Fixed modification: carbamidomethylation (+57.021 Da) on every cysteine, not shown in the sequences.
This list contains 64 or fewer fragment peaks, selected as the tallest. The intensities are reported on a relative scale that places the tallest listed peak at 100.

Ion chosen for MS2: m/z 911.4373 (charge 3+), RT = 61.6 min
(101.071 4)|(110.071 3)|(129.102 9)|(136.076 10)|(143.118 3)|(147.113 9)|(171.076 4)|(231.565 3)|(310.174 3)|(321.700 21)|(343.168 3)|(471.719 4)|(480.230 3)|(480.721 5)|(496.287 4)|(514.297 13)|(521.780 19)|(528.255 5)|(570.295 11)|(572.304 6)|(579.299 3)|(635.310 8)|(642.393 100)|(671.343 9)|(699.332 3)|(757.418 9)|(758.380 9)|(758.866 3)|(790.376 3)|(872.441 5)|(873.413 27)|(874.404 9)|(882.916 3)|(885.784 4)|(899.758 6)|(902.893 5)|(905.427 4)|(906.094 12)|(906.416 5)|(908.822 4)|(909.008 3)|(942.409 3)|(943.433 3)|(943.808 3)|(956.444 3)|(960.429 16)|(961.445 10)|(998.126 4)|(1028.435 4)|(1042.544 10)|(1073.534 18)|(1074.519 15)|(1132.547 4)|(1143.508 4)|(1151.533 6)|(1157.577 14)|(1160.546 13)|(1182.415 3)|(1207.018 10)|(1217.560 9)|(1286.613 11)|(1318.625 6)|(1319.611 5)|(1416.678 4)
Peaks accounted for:
  147.11 y(1)
  642.39 y(5)
  321.70 y(5)++
  757.42 y(6)
  872.44 y(7)
  1042.54 y(9)
  521.78 y(9)++
  1157.58 y(10)
  579.30 y(10)++
  1286.61 y(11)
  343.17 b(3)
  570.30 b(5)
  671.34 b(6)
  758.38 b(7)
  873.41 b(8)
  960.43 b(9)
  480.72 b(9)++
  1073.53 b(10)
  1160.55 b(11)
  1217.56 b(12)
  1318.63 b(13)
  874.40 b(17)++
  129.10 y(1)-H2O
  635.31 y(11)-NH3++
  699.33 y(12)-NH3++
  942.41 b(9)-H2O
  471.72 b(9)-H2O++
  528.26 b(10)-H2O++
  1143.51 b(11)-NH3
  905.43 precursor-H2O+++
  496.29 int PRLE
  101.07 imm Q
Call: DARQVTSN[Deamidated]SLSGTQEDGLDDPRLEK [near certain]
Formula: C110H182N34O47 | Calculated mass: 2731.2897 Da | Intensity explained: 70% | Bond coverage: 18 of 24 | Organism: Homo sapiens | Observed mass: 2731.290 Da | Order taken from the database: D1-R3, Q4-V5, P21-E24

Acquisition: Species sampled: Homo sapiens. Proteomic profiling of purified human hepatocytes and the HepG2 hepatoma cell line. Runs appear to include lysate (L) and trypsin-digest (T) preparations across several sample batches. The sample: method: Q Exactive, LC-MS/MS. Proteolysis: trypsin. Fragmentation was done with HCD.